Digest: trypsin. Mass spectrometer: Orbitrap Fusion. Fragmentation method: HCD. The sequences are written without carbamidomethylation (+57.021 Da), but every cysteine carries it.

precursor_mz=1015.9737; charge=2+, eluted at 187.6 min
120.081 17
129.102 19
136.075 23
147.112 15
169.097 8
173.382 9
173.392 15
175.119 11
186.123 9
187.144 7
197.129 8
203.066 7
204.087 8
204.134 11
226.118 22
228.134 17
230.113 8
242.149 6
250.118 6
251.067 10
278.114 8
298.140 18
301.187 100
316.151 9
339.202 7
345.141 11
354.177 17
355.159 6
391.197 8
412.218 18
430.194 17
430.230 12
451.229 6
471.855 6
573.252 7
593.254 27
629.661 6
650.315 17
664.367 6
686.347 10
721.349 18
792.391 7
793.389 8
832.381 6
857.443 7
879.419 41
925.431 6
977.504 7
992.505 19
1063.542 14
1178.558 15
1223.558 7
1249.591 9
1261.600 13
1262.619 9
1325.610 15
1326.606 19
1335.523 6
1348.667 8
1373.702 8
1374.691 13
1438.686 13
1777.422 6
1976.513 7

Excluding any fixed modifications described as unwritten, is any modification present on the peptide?
Yes, the peptide is modified: oxidation on M7.

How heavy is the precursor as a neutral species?
2029.933 Da, i.e. (m/z − 1.00728) × 2.

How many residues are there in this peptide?
The peptide is 19 residues long.

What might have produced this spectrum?
DSLNYIM[+15.9949]DAISAAGYEPGK - secure

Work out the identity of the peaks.
129.10 y1-H2O
136.08 Y immonium
147.11 y1
186.12 y2-H2O
203.07 b2
204.13 y2
228.13 int. LN
230.11 int. SAA
250.12 int. NY-CO
278.11 int. NY
298.14 b3-H2O
301.19 y3
316.15 b3
391.20 int. LNY
412.22 y4-H2O
430.19 b4
430.23 y4
593.25 b5
650.32 y6
721.35 y7
792.39 y8
879.42 y9
992.51 y10
1063.54 y11
1178.56 y12
1261.60 y13-CH4SO
1325.61 y13
1326.61 y13 M+1
1374.69 y14-CH4SO
1438.69 y14

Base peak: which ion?
The peak at m/z 301.187 belongs to y3, i.e. the last 3 residues (PGK), charge 1+.

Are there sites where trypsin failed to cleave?
The peptide contains none.